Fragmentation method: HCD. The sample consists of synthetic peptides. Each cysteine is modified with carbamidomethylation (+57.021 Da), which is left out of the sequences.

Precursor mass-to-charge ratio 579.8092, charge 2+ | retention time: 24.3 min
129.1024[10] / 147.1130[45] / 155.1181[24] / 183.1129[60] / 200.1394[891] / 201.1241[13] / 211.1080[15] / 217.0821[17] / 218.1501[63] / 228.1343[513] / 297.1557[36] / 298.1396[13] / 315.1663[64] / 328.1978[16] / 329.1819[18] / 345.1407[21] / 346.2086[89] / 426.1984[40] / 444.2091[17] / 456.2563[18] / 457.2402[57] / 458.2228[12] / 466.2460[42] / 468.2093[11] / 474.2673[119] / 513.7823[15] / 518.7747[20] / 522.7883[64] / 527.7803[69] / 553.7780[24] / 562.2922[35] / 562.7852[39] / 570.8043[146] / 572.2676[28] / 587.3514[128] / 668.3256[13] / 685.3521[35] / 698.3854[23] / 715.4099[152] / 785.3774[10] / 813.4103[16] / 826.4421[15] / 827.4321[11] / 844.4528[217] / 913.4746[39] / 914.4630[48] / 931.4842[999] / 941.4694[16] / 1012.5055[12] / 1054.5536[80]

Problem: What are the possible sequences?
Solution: NLSEQLQQAK
Conf.: 99%
Competing matches: nothing close

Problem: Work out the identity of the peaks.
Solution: 129.1024 [y1-18] | 147.1130 [y1] | 200.1394 [a2] | 201.1241 [y2-17] | 211.1080 [b2-17] | 217.0821 [int(SE)] | 218.1501 [y2] | 228.1343 [b2] | 297.1557 [b3-18] | 298.1396 [b3-17] | 315.1663 [b3] | 328.1978 [y3-18] | 329.1819 [y3-17] | 345.1407 [int(SEQ)] | 346.2086 [y3] | 426.1984 [b4-18] | 444.2091 [b4] | 456.2563 [y4-18] | 457.2402 [y4-17] | 458.2228 [int(LSEQ)] | 466.2460 [y8(2+)] | 474.2673 [y4] | 513.7823 [y9-18(2+)] | 522.7883 [y9(2+)] | 570.8043 [prec-18(2+)] | 572.2676 [b5] | 587.3514 [y5] | 668.3256 [b6-17] | 685.3521 [b6] | 698.3854 [y6-17] | 715.4099 [y6] | 813.4103 [b7] | 826.4421 [y7-18] | 827.4321 [y7-17] | 844.4528 [y7] | 913.4746 [y8-18] | 914.4630 [y8-17] | 931.4842 [y8] | 941.4694 [b8] | 1012.5055 [b9]

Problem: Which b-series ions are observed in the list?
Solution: b2, b3, b4, b5, b6, b7, b8 and b9.